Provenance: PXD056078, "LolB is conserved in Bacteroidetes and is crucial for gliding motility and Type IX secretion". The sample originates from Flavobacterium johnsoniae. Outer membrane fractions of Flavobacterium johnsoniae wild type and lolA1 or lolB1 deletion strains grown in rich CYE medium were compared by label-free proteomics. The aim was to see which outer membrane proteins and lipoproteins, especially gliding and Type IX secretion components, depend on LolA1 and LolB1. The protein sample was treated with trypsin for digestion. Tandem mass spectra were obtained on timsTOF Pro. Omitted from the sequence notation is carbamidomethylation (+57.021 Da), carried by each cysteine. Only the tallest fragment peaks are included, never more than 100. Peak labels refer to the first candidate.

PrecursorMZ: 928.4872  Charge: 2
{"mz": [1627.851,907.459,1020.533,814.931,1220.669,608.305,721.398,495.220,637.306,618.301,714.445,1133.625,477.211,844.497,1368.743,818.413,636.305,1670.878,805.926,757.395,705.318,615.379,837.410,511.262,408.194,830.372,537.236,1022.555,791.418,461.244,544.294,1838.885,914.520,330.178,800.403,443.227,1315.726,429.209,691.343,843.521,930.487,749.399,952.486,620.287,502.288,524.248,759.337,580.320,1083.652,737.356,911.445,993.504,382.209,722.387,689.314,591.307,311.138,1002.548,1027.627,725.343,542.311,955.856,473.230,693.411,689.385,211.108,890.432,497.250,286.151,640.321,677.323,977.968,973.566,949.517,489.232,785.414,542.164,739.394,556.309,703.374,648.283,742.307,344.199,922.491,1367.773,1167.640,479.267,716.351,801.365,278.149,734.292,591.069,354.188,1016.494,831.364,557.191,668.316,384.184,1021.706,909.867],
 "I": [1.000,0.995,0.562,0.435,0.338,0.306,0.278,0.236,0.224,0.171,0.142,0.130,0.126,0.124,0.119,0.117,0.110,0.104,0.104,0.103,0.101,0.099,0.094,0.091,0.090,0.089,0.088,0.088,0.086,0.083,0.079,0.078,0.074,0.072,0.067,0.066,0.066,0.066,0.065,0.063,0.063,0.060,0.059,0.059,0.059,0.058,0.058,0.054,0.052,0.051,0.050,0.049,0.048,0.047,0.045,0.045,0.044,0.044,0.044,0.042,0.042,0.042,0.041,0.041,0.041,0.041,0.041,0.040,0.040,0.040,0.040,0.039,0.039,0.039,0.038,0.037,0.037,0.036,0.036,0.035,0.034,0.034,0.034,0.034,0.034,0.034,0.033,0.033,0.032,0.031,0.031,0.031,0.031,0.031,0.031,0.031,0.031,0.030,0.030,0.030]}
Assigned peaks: y8 = 907.459; y9 +L = 1020.533; y10 +I = 1133.625; y11 +S = 1220.669; y14 +PYF = 1627.851; b4 = 489.232; b5 +F = 636.305; b8 +SIL = 949.517; y6-H2O = 691.343; y8-NH3 = 890.432; y9-H2O = 1002.548; y13-NH3 2+ = 757.395; y14-NH3 2+ = 805.926; b2-H2O = 211.108; b5-H2O = 618.301; b6-H2O = 705.318; b7-H2O = 818.413; a5 = 608.305; int YF = 311.138; int PYF = 408.194; int PYFS = 495.220
Peptide call: EVPYFSILPTATQYAR, probability 90%
Modifications: none
Share of listed intensity explained: 48%
Bond coverage: 6 of 15
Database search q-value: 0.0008
Observed mass: 1854.960 Da
Order taken from the database: E1-V2, P3-Y4, P9-R16